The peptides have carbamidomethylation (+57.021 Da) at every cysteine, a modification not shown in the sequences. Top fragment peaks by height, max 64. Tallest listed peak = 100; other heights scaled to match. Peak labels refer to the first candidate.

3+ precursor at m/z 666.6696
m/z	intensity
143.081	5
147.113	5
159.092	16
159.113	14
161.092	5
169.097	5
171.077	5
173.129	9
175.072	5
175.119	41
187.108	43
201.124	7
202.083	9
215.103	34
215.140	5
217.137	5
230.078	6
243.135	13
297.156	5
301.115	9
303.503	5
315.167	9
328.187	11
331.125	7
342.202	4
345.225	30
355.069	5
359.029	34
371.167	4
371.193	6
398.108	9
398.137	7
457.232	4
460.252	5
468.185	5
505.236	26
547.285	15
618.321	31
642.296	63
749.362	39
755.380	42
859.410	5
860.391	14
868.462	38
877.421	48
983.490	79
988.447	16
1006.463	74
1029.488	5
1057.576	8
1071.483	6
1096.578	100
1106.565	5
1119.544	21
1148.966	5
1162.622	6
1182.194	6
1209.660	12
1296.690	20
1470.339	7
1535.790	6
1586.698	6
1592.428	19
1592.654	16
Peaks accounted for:
m/z 175.119: y1
m/z 505.236: y4
m/z 642.296: y5
m/z 755.380: y6
m/z 868.462: y7
m/z 983.490: y8
m/z 1096.578: y9
m/z 1209.660: y10
m/z 1296.690: y11
m/z 187.108: b2
m/z 169.097: b2-18
m/z 159.113: a2
m/z 173.129: int. SI-28
m/z 201.124: int. SI
m/z 202.083: int. NS
m/z 230.078: int. ND
m/z 297.156: int. NSI-18
m/z 301.115: int. NDA
m/z 315.167: int. NSI
m/z 331.125: int. TND
m/z 342.202: int. IID
m/z 468.185: int. HTND
Hits:
1. VSTNDANSIIDILHTNDR - 99%
Mods: none; Chemical formula: C82H136N26O32; Theoretical neutral mass: 1996.9814 Da; Matched intensity: 49%; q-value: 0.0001; Observed mass: 1996.987 Da; Order not fixed by the main ion series: V1-S2, T3-N7, T15-D17

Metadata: Sample origin: Schistosoma mansoni. Adult worms perfused from mice at 45 days, fixed in RNAlater, microdissected; sonicated, RapiGest denaturation, reduction/alkylation, trypsin digestion; nano-LC-MS/MS DDA on Q Exactive HF, Orbitrap Fusion (CID/HCD) or Q Exactive (geLC). Conditions of this sample: material: esophageal fragment; time: adult, 45 days after mouse infection. The enzyme used for digestion was trypsin.